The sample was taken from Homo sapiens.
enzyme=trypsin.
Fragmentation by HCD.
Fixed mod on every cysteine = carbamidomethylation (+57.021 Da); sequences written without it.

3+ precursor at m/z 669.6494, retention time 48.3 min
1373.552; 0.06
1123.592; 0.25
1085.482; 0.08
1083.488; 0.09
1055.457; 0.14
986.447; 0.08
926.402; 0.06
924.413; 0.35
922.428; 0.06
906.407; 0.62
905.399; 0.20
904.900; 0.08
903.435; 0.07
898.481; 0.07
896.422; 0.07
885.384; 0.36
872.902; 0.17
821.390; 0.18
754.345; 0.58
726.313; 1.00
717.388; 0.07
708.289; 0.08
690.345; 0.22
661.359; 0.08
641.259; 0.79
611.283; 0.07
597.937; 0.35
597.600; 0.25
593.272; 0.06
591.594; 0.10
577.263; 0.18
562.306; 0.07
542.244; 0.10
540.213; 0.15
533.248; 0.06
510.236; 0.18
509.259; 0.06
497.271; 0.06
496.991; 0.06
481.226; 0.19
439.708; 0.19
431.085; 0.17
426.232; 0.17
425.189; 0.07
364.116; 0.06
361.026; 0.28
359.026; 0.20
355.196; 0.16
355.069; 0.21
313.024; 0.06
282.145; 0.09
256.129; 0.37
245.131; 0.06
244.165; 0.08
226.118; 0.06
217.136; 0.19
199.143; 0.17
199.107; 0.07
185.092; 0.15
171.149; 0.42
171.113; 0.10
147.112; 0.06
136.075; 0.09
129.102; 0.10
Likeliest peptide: VVPPSPMTDPTMLTDMM[Oxidation]K
P(correct): 50%
Close rivals: VVPPSPMTDPTMLTDM[Oxidation]MK (confidence 45%)
Protein match: ER membrane protein complex subunit 3 (EMC3, Q9P0I2) | Protein positions: 95-112 | Organism: Homo sapiens
Labelled peaks for the leading candidate: 129.102 = y1-H2O, 147.112 = y1, 171.149 = a2, 199.143 = b2, 282.145 = internal PPS, 425.189 = y3, 510.236 = internal PPSPM, 533.248 = y9-H2O++, 540.213 = y4, 542.244 = y9++, 577.263 = y5-CH4SO, 611.283 = internal PPSPMT, 641.259 = y5, 690.345 = y6-CH4SO, 754.345 = y6, 821.390 = y7-CH4SO, 872.902 = y16-CH4SO++, 885.384 = y7, 904.900 = y16++, 922.428 = y8-CH4SO, 986.447 = y8, 1083.488 = y9